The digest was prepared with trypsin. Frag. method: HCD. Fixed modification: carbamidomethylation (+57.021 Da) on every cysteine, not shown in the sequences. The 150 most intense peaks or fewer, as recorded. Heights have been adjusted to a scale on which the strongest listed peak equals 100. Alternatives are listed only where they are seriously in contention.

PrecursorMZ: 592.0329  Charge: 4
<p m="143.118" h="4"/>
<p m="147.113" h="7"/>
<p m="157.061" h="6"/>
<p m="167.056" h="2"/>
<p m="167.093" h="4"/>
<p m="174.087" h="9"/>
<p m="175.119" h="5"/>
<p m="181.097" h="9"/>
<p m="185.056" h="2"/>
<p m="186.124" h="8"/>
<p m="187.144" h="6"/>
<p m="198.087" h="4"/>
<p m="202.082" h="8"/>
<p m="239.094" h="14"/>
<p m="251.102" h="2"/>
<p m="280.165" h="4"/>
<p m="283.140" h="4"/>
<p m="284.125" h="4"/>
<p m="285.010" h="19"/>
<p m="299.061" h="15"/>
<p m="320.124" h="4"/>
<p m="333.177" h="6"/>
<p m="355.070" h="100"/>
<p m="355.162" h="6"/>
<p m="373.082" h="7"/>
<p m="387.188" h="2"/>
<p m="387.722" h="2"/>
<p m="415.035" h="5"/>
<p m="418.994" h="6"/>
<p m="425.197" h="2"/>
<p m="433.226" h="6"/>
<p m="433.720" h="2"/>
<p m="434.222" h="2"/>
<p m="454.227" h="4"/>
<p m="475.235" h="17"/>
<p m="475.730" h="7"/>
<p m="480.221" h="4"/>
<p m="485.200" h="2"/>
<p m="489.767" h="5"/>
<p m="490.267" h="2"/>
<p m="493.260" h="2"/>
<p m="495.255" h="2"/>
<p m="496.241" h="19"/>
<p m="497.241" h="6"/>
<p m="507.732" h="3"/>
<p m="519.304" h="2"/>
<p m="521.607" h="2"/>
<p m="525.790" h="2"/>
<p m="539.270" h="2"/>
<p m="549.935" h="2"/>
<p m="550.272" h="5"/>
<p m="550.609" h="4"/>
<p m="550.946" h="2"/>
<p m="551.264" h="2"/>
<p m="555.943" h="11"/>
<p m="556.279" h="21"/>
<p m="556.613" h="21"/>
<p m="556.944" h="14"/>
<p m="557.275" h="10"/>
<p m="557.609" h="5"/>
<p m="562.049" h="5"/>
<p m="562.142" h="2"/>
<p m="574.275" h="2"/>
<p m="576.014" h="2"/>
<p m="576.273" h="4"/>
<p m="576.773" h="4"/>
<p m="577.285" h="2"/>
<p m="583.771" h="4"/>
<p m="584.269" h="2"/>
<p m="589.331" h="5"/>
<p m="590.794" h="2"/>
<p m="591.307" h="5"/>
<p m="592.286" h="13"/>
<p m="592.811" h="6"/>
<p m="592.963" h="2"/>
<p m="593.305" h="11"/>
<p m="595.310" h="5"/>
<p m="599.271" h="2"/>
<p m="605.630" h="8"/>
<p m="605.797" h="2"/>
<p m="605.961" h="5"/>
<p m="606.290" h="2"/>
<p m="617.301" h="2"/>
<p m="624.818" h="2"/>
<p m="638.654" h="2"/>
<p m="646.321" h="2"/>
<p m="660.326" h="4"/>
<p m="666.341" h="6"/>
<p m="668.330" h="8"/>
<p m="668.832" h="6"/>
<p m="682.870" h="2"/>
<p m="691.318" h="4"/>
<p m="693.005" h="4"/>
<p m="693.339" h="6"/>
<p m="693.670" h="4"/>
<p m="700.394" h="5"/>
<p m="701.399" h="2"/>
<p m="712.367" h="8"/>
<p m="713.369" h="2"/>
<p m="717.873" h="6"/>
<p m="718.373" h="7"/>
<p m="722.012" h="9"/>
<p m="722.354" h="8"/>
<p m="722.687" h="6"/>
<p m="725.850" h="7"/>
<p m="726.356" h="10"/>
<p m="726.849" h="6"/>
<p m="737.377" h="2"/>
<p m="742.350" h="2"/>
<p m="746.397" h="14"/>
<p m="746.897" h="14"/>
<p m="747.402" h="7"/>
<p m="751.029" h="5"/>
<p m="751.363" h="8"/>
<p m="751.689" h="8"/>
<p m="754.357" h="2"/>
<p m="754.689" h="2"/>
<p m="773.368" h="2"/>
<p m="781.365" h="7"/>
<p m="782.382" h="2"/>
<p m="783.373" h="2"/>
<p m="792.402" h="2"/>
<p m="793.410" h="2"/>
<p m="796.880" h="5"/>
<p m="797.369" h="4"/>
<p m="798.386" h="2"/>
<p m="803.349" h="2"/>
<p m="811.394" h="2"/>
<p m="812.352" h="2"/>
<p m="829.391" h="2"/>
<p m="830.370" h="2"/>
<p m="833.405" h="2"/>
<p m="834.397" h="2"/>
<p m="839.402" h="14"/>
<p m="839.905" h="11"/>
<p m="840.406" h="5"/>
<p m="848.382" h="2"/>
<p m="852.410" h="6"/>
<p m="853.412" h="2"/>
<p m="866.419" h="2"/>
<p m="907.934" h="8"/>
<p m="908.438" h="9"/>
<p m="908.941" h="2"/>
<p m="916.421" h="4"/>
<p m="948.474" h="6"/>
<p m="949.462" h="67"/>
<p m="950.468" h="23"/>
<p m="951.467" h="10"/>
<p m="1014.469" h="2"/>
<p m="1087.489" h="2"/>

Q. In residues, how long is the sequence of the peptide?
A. Its length is 23 residues.

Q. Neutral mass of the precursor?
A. Take the m/z, subtract 1.00728, multiply what remains by 4, and you get 2364.102 Da.

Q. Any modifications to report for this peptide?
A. Yes. What should be reported: deamidation on Q22.

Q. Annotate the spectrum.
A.
m/z 147.113: y1
m/z 167.093: y3^2+
m/z 174.087: a2
m/z 185.056: b2-17
m/z 202.082: b2
m/z 284.125: internal PAD
m/z 333.177: y3
m/z 355.162: internal PADA
m/z 454.227: internal PADAV
m/z 475.235: y9^2+
m/z 496.241: y4
m/z 497.241: y4 13C
m/z 595.310: y5
m/z 605.630: y18^3+
m/z 605.961: y18^3+ 13C
m/z 606.290: y18^3+ 13C2
m/z 624.818: y12^2+
m/z 638.654: y19^3+
m/z 666.341: y6
m/z 668.330: y13^2+
m/z 668.832: y13^2+ 13C
m/z 693.005: y20^3+
m/z 693.339: y20^3+ 13C
m/z 693.670: y20^3+ 13C2
m/z 722.012: y21^3+
m/z 725.850: y14^2+
m/z 726.356: y14^2+ 13C
m/z 751.029: y22^3+
m/z 751.363: y22^3+ 13C
m/z 773.368: y15-18^2+
m/z 781.365: y7
m/z 782.382: y15^2+
m/z 834.397: y8-18
m/z 839.402: y17^2+
m/z 839.905: y17^2+ 13C
m/z 840.406: y17^2+ 13C2
m/z 852.410: y8
m/z 853.412: y8 13C
m/z 907.934: y18^2+
m/z 908.438: y18^2+ 13C
m/z 908.941: y18^2+ 13C2
m/z 948.474: y19-18^2+
m/z 949.462: y9
m/z 950.468: y9 13C
m/z 951.467: y9 13C2

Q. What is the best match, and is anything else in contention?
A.
1) NSSYVHGGLDSNGKPADAVYGQ(deam)K, very high

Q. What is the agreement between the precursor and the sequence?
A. Computed m/z 592.0318, giving +1.8 ppm error.

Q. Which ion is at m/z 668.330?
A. The ion y13^2+ gives the peak at m/z 668.330; it corresponds to the last 13 residues (SNGKPADAVYGQK), charge 2+.

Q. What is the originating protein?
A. Ras GTPase-activating protein-binding protein 1 (G3BP1, Q13283), residues 37 to 59.